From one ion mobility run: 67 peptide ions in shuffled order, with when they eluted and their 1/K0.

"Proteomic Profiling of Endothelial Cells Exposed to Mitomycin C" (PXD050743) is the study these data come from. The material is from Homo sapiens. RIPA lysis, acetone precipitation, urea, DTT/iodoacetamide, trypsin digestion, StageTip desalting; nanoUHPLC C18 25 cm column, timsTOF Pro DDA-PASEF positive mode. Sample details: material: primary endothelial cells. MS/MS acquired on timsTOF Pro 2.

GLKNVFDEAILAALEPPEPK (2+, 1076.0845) RT 60.6 min; 1/K0 = 1.219
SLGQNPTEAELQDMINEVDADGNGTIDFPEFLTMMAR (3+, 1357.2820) RT 63.9 min; 1/K0 = 1.202
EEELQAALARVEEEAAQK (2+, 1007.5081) RT 47.1 min; 1/K0 = 1.218
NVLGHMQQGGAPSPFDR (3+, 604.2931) RT 25.8 min; 1/K0 = 0.788
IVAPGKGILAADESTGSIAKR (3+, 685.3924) RT 24.4 min; 1/K0 = 0.993
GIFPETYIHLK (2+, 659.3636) RT 41.7 min; 1/K0 = 0.980
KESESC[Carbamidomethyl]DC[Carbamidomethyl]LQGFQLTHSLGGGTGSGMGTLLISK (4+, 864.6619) RT 48.9 min; 1/K0 = 1.075
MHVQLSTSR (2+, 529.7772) RT 11.5 min; 1/K0 = 0.859
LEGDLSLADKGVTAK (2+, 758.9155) RT 22.1 min; 1/K0 = 1.041
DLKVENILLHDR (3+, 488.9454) RT 34.3 min; 1/K0 = 0.764
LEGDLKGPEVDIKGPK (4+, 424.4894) RT 21.5 min; 1/K0 = 0.759
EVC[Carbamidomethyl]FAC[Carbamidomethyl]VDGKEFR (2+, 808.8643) RT 26.5 min; 1/K0 = 1.074
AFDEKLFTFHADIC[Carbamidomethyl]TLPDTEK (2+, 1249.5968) RT 48.4 min; 1/K0 = 1.349
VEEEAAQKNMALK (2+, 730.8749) RT 10.6 min; 1/K0 = 1.002
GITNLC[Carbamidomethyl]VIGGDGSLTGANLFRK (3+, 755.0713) RT 50.4 min; 1/K0 = 1.019
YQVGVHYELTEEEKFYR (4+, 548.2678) RT 29.8 min; 1/K0 = 0.880
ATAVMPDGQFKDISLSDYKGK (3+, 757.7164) RT 32.8 min; 1/K0 = 1.007
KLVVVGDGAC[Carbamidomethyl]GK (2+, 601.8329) RT 12.2 min; 1/K0 = 0.920
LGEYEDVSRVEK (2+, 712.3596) RT 14.6 min; 1/K0 = 1.013
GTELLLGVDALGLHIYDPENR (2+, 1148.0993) RT 59.5 min; 1/K0 = 1.348
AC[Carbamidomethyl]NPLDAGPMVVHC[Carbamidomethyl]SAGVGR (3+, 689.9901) RT 30.8 min; 1/K0 = 0.883
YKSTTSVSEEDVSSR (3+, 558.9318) RT 9.0 min; 1/K0 = 0.811
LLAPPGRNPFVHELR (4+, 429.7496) RT 30.3 min; 1/K0 = 0.803
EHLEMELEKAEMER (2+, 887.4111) RT 22.8 min; 1/K0 = 1.124
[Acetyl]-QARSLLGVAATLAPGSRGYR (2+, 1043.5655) RT 42.6 min; 1/K0 = 1.332
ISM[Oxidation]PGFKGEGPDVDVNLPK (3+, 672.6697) RT 45.5 min; 1/K0 = 0.869
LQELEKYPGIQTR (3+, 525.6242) RT 21.0 min; 1/K0 = 0.799
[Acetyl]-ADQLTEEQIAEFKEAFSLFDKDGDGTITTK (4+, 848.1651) RT 61.5 min; 1/K0 = 0.993
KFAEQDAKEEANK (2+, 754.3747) RT 6.3 min; 1/K0 = 0.981
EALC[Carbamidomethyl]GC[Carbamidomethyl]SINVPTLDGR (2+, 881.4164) RT 36.9 min; 1/K0 = 1.059
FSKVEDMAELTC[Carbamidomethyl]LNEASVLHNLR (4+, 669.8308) RT 50.0 min; 1/K0 = 0.889
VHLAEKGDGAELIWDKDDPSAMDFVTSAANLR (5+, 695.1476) RT 51.4 min; 1/K0 = 1.003
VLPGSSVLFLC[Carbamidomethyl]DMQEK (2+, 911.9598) RT 53.0 min; 1/K0 = 1.111
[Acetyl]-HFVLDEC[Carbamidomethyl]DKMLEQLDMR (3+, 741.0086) RT 55.0 min; 1/K0 = 0.914
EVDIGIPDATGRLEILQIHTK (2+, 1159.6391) RT 50.7 min; 1/K0 = 1.256
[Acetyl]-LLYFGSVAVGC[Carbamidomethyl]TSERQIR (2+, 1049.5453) RT 52.4 min; 1/K0 = 1.184
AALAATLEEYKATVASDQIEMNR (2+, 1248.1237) RT 44.5 min; 1/K0 = 1.369
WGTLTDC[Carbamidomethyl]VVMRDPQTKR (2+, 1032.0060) RT 26.4 min; 1/K0 = 1.189
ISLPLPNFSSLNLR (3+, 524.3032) RT 60.3 min; 1/K0 = 0.839
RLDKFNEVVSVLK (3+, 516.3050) RT 33.6 min; 1/K0 = 0.835
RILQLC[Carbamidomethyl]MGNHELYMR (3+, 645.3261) RT 33.0 min; 1/K0 = 0.909
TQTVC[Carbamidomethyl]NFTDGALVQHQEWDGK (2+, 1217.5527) RT 32.7 min; 1/K0 = 1.238
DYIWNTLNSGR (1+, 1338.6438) RT 39.3 min; 1/K0 = 1.544
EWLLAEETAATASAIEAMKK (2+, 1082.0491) RT 57.6 min; 1/K0 = 1.304
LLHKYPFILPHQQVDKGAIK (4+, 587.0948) RT 25.5 min; 1/K0 = 0.889
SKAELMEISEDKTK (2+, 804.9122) RT 13.7 min; 1/K0 = 1.058
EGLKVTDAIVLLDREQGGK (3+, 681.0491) RT 43.7 min; 1/K0 = 0.951
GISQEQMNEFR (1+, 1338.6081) RT 19.2 min; 1/K0 = 1.550
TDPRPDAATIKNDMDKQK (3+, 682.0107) RT 12.9 min; 1/K0 = 0.921
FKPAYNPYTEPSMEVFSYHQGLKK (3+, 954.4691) RT 35.2 min; 1/K0 = 1.162
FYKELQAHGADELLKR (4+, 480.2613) RT 22.6 min; 1/K0 = 0.810
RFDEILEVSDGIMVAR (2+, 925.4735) RT 50.4 min; 1/K0 = 1.140
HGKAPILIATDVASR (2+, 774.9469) RT 22.3 min; 1/K0 = 1.056
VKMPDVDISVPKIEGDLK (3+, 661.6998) RT 44.2 min; 1/K0 = 0.951
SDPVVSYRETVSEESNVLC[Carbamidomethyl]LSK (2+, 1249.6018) RT 39.3 min; 1/K0 = 1.283
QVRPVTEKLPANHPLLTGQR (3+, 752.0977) RT 18.8 min; 1/K0 = 0.956
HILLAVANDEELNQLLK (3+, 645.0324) RT 52.8 min; 1/K0 = 0.943
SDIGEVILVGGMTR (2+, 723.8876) RT 46.1 min; 1/K0 = 0.968
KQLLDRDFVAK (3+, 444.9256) RT 16.8 min; 1/K0 = 0.733
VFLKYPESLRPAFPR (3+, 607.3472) RT 38.1 min; 1/K0 = 0.943
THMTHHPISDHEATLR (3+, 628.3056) RT 7.5 min; 1/K0 = 0.879
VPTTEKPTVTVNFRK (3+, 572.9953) RT 17.6 min; 1/K0 = 0.878
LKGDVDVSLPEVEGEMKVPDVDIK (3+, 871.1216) RT 48.6 min; 1/K0 = 1.036
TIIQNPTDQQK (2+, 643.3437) RT 13.3 min; 1/K0 = 0.933
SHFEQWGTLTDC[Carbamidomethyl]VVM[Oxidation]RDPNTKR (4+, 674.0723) RT 28.5 min; 1/K0 = 0.892
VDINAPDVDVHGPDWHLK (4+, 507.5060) RT 36.4 min; 1/K0 = 0.790
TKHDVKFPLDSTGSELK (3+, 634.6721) RT 20.2 min; 1/K0 = 0.867